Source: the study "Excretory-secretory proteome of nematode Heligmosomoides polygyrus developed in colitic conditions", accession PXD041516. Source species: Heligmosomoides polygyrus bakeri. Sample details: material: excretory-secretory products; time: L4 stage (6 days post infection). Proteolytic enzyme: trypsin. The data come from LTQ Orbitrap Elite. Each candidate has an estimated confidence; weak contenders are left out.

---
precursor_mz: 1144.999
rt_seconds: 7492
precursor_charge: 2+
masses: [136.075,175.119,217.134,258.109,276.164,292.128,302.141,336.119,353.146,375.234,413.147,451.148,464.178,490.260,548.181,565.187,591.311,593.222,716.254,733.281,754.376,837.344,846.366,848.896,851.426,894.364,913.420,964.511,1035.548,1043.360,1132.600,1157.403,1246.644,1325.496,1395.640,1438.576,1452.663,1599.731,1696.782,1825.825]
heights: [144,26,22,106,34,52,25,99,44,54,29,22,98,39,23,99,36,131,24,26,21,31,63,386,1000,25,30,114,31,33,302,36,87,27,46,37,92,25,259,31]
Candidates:
* DGYQEPFGC[Methylthio]NPALPYTDVTR | 99%
Elemental formula: C100H145N25O33S2 | Theoretical neutral mass: 2287.9878 Da | Intensity explained: 93% | Protein match: Venom allergen/ancylostoma secreted protein-like 9 (G4XWX8) | Protein positions: 22-41 | Organism: Heligmosomoides polygyrus | Precursor neutral mass: 2287.983 Da | Order taken from the database: D1-Y3
Matched peaks:
mz,ion
136.08,Y immonium
175.12,y1
258.11,int QE
276.16,y2
292.13,int YQ
336.12,b3
375.23,y3
451.15,int PFGC[Methylthio]
464.18,b4
490.26,y4
565.19,int PFGC[Methylthio]N
591.31,y5
593.22,b5
754.38,y6
837.34,b7
848.90,y15^2+
851.43,y7
894.36,b8
913.42,y16^2+
964.51,y8
1035.55,y9
1043.36,b9
1132.60,y10
1157.40,b10
1246.64,y11
1325.50,b12
1395.64,y12
1438.58,b13
1452.66,y13
1599.73,y14
1696.78,y15
1825.83,y16